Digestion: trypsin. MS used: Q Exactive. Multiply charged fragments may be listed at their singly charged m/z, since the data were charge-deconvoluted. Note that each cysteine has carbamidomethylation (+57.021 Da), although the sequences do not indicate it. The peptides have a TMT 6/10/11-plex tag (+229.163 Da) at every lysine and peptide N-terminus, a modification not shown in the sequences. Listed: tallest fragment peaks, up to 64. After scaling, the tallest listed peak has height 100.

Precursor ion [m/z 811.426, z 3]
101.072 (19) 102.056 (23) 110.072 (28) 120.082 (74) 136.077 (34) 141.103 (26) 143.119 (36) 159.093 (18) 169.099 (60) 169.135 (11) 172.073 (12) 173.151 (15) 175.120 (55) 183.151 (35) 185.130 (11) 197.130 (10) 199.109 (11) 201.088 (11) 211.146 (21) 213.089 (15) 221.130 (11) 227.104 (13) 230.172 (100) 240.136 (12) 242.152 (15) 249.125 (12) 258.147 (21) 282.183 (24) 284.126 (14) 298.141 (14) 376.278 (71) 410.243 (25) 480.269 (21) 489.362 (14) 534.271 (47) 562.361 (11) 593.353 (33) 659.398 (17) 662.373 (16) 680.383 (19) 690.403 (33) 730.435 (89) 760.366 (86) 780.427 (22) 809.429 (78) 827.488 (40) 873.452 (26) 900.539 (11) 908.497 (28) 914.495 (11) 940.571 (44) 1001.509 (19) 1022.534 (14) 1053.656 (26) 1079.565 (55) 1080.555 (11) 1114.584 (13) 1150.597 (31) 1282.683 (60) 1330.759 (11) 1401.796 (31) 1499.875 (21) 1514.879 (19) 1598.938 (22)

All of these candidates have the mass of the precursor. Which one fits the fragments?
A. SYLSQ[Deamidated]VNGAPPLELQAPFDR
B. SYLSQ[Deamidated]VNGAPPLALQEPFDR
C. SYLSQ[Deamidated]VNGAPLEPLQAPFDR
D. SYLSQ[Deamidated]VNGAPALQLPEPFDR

D. Tally of matched b and y ions: 11 for A, 11 for B, 11 for C and 15 for D.

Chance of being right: 99%
Fragment ions: y1+ at 175.120 | y4+ at 534.271 | y6+ at 760.366 | y7+ at 873.452 | y8+ at 1001.509 | y9+ at 1114.584 | y11+ at 1282.683 | b2+ at 480.269 | b3+ at 593.353 | b4+ at 680.383 | b5+ at 809.429 | b6+ at 908.497 | b7+ at 1022.534 | b8+ at 1079.565 | b9+ at 1150.597 | b4-H2O+ at 662.373 | int(APA) at 240.136 | int(PAL) at 282.183 | int(PALQ) at 410.243 | Q immonium at 101.072 | E immonium at 102.056 | F immonium at 120.082 | Y immonium at 136.077 | cleaved tag at 230.172